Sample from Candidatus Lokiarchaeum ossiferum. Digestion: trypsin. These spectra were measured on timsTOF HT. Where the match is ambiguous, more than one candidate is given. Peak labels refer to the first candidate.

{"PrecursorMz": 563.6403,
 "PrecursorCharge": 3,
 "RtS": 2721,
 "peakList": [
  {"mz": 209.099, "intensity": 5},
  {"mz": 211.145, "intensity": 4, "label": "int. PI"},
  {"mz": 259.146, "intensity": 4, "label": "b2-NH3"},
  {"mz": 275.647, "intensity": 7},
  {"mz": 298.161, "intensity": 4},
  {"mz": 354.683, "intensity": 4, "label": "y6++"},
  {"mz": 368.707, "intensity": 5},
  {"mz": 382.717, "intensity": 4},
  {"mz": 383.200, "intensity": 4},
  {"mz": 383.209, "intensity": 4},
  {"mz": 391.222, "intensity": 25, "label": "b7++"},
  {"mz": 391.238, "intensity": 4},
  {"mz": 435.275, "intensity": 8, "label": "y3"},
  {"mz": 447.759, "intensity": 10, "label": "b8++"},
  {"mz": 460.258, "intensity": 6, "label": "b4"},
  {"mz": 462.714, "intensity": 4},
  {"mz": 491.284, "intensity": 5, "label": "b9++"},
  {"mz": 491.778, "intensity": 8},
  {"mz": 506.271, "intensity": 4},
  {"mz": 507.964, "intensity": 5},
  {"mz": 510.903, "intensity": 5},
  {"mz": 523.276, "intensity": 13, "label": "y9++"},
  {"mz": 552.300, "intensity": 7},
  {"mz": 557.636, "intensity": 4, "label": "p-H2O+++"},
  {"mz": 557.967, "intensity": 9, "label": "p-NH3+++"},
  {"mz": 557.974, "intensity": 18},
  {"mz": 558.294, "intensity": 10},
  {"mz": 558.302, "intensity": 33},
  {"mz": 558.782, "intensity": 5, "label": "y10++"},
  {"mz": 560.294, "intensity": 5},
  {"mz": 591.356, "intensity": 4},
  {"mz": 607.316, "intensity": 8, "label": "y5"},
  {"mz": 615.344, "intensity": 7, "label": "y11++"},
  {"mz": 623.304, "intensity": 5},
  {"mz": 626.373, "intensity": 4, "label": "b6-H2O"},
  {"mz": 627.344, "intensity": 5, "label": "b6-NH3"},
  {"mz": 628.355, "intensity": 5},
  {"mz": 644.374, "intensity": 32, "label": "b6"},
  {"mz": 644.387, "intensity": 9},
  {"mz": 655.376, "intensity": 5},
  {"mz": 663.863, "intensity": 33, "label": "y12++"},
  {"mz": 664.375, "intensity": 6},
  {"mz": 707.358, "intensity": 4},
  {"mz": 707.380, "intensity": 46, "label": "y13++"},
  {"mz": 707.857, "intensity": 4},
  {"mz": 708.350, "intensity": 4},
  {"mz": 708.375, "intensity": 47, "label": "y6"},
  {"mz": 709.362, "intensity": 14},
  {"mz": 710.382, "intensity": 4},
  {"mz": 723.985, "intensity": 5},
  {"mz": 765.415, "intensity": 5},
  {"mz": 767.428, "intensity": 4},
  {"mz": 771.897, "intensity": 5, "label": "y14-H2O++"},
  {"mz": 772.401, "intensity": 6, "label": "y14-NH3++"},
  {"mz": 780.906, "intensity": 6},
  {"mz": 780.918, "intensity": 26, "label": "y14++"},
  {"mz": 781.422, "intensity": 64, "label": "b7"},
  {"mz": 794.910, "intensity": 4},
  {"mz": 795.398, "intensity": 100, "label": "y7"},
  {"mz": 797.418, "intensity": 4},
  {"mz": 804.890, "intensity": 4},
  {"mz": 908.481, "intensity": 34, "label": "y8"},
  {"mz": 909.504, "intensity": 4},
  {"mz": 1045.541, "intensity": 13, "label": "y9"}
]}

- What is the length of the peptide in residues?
  Peptide length = 15 residues.

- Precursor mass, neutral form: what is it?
  1687.899 Da [(m/z − 1.00728) × 3].

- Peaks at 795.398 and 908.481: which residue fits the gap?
  They sit 113.083 apart, and that matches leucine or isoleucine (L/I) (residue mass 113.084).

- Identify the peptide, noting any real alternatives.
  #1 KFSPIAHISTGDLFR: firm

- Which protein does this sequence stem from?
  Adenylate kinase (adk, A0ABY6HNS1), residues 23 to 37.

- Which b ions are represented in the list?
  b4, b6, b7, b8 and b9.

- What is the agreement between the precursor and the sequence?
  That is an error of -3.3 ppm, since the calculated m/z is 563.6421.